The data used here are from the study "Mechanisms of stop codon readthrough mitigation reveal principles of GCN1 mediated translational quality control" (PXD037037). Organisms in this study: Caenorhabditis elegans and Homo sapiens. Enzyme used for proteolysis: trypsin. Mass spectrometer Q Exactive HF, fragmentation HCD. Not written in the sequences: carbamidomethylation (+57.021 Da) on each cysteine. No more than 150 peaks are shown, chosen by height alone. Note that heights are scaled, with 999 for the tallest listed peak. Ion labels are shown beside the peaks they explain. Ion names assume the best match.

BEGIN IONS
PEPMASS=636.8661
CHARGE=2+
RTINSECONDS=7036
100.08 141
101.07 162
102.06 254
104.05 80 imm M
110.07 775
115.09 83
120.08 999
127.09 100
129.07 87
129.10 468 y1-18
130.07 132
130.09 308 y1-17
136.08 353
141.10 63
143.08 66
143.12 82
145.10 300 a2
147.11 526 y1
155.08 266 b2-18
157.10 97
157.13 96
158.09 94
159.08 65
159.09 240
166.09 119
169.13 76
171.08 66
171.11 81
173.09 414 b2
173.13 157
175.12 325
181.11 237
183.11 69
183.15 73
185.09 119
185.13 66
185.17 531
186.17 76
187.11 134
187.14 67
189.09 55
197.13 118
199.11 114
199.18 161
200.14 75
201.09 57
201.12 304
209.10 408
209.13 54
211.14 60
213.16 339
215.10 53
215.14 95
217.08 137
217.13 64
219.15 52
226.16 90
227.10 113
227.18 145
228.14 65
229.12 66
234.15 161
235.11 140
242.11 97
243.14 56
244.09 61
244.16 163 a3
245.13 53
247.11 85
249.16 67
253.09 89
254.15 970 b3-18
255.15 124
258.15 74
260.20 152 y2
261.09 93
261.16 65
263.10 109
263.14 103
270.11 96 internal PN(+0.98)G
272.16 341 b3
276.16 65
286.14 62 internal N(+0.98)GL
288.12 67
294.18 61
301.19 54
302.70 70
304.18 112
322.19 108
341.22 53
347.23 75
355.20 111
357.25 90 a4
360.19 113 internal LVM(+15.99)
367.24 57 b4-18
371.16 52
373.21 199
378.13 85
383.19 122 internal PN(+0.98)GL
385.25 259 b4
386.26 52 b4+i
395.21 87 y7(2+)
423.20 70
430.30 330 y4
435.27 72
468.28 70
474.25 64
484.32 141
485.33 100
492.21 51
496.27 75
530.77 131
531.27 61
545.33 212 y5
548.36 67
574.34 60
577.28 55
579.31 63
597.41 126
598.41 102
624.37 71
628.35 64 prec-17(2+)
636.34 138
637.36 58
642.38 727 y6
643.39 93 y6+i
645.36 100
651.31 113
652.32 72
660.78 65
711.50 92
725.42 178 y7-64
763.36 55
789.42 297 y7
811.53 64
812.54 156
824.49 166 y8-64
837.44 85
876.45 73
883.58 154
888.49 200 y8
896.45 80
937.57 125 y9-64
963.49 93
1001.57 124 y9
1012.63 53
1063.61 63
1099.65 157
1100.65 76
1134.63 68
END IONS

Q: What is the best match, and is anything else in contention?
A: ATVLVM(+15.99)PN(+0.98)GLLK
Chance of being right: 0.99

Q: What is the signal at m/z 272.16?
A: You are looking at b3 at m/z 272.16, which corresponds to the first 3 residues (ATV), charge 1+.

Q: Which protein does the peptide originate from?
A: Peptidase M24 domain-containing protein (CELE_W08E12.7, Q9N5B3, Caenorhabditis elegans), residues 332 to 343.